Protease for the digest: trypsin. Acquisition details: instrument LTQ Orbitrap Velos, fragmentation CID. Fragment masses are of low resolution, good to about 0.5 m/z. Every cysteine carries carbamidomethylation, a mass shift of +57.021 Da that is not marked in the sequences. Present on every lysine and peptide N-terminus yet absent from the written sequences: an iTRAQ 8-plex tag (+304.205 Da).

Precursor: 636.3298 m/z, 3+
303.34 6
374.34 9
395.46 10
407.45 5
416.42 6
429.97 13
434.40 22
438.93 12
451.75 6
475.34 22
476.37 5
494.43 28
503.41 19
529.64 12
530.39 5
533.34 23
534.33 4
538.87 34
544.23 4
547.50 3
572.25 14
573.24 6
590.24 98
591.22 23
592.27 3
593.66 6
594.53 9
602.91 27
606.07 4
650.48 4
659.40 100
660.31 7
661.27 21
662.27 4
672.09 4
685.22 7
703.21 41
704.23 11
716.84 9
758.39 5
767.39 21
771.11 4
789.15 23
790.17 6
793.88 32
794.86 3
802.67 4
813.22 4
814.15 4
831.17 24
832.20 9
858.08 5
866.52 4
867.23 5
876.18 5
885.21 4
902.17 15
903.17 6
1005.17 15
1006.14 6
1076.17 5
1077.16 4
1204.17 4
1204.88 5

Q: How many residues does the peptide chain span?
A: The peptide is 14 residues long.

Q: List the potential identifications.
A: EVQQSEAQIDTAQR
Probability: 99%

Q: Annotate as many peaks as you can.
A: y3+ (374.34), y4+ (475.34), y5+ (590.24), y6+ (703.21), y7+ (831.17), y8+ (902.17), y8++ (451.75), b1+ (434.40), b2+ (533.34), b3+ (661.27), b4+ (789.15), b5++ (438.93), b6++ (503.41), b7++ (538.87), b8++ (602.91), b9++ (659.40), b10++ (716.84), b11++ (767.39), y5-H2O+ (572.25), y6-H2O+ (685.22), b7-H2O++ (529.64), b12-H2O++ (793.88), y4+ 13C (476.37), b2+ 13C (534.33), y5+ 13C (591.22), b3+ 13C (662.27), y6+ 13C (704.23), b4+ 13C (790.17), y7+ 13C (832.20), y8+ 13C (903.17)

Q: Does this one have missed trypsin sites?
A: Missed cleavages: none.

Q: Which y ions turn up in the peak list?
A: y3, y4, y5, y6, y7 and y8.

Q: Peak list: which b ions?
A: b1, b2, b3, b4, b5, b6, b7, b8, b9, b10 and b11.

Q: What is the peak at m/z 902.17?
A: It is y8+ at m/z 902.17: the last 8 residues (AQIDTAQR), charge 1+.